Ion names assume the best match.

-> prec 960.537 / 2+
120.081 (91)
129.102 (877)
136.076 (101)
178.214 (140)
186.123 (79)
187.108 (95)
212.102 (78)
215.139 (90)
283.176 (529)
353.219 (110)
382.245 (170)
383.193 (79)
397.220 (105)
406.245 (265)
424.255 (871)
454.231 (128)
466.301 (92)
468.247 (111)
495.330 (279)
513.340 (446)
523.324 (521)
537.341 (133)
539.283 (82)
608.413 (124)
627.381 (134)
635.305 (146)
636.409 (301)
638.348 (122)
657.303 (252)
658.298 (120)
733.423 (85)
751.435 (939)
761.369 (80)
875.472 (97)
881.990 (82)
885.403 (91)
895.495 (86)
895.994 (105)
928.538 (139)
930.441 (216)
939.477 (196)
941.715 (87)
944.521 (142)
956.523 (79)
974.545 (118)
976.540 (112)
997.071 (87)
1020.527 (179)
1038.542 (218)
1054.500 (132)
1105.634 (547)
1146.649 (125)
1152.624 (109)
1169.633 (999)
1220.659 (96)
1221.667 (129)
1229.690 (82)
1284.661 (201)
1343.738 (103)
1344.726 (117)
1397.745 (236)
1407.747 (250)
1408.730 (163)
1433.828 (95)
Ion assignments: 513.340 is y5+, 627.381 is y6+ +N, 944.521 is y9+ +GLM(+15.99), 1169.633 is y11+ +PQ, 1284.661 is y12+ +D, 1397.745 is y13+ +L, 353.219 is b3+ +(-17.03)-QLK, 424.255 is b4+ +A, 523.324 is b5+ +V, 636.409 is b6+ +L, 751.435 is b7+ +D, 976.540 is b9+ +PQ, 1146.649 is b11+ +GL, 1105.634 is y11-CH4SO+, 1220.659 is y12-CH4SO+, 406.245 is b4-H2O+, 733.423 is b7-H2O+, 1229.690 is b12-CH4SO+, 638.348 is b12-H2O++, 1343.738 is b13-CH4SO+, 495.330 is a5+, 608.413 is a6+, 928.538 is precursor-CH4SO++, 186.123 is GK internal, 212.102 is NP internal, 283.176 is PGK internal, 382.245 is PGKV internal, 397.220 is NPGK internal, 454.231 is LDPQ internal, 657.303 is PQGLM(+15.99)N internal, 1221.667 is y12-CH4SO+ M+1
Potential peptides: {"(-17.03)-QLKAVLDPQGLM(+15.99)NPGKVL": "99%"}
Intensity explained: 64%
Bonds covered: 9 of 17
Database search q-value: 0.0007
Neutral mass: 1919.059 Da
Residues the ladder does not order: Q1-K3, P8-Q9, G10-L11, P14-L18

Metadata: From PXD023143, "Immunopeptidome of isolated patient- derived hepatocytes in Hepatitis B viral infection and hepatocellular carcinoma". Sample from Homo sapiens. No protease digestion was performed before the peptides were measured. The fragmentation method was HCD, and the measurements were made on Orbitrap Fusion Lumos.